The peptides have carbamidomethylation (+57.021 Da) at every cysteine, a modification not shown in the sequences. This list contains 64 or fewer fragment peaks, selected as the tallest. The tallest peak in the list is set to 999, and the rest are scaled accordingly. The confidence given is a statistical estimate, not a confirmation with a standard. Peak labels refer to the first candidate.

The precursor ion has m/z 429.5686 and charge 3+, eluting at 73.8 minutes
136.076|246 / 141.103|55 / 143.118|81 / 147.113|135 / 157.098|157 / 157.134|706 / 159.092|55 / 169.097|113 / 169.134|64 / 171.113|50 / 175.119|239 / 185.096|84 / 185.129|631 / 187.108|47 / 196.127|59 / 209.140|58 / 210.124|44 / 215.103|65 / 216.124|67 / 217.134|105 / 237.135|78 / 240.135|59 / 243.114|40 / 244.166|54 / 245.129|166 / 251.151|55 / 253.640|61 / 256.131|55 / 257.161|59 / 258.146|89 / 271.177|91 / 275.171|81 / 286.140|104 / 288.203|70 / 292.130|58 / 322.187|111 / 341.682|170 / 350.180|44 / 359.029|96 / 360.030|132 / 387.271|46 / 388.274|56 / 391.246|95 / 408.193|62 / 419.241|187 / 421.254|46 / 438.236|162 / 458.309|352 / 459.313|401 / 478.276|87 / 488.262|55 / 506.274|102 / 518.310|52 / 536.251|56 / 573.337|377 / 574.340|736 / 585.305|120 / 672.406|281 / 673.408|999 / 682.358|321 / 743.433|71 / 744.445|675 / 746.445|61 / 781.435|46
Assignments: {"147.113": "y1+", "275.171": "y2+", "438.236": "y3+", "585.305": "y4+", "682.358": "y5+", "341.682": "y5++", "781.435": "y6+", "256.131": "b3+", "506.274": "b5+", "253.640": "b5++", "257.161": "y2-H2O+", "258.146": "y2-NH3+", "488.262": "b5-H2O+", "157.098": "a2+", "478.276": "a5+", "136.076": "immonium Y"}
First choice: SPALHVPFYQK
Confidence in the match: confident, 99%
Also possible: -
Mods: none
Chemical formula: C62H91N15O15
Calculated monoisotopic mass: 1285.6819 Da
Precursor mass error: +1.6 ppm
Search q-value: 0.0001
Observed mass: 1285.684 Da
Order not fixed by the main ion series: S1-A3, L4-H5

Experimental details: Material from Bombyx mori was analysed. Conditions of this sample: material: whole animal; time: egg, freshly laid (white); stage: egg. Digest: trypsin. Fragmentation: HCD; instrument: Orbitrap Exploris 480.